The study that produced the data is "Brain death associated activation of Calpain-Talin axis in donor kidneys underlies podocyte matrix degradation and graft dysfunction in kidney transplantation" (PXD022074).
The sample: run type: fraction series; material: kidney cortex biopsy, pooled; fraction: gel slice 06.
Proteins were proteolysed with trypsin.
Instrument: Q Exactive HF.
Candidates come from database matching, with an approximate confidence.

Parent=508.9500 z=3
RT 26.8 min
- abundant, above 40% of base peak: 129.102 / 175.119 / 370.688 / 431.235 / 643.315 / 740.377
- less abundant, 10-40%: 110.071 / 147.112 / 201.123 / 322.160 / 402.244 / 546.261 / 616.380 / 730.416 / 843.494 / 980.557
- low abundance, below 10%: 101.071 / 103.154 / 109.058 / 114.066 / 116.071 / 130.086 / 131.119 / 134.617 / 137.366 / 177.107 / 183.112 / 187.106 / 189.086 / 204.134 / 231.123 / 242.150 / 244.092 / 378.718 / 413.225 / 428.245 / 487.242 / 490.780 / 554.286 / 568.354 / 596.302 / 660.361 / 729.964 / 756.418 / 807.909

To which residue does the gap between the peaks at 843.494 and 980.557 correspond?
With a residue mass of 137.059, histidine (H) matches the gap of 137.063.

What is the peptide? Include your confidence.
TSNNKHLNTINIR
Assignment confidence: 90%

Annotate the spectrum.
ion	m/z
y(1)	175.119
y(3)	402.244
y(5)	616.380
y(6)	730.416
y(7)	843.494
y(8)	980.557
y(8)^2	490.780
b(2)	189.086
y(11)-NH3^2	660.361
Imm-H	110.071

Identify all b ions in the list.
b2.

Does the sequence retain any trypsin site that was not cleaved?
1 left uncut: after K5.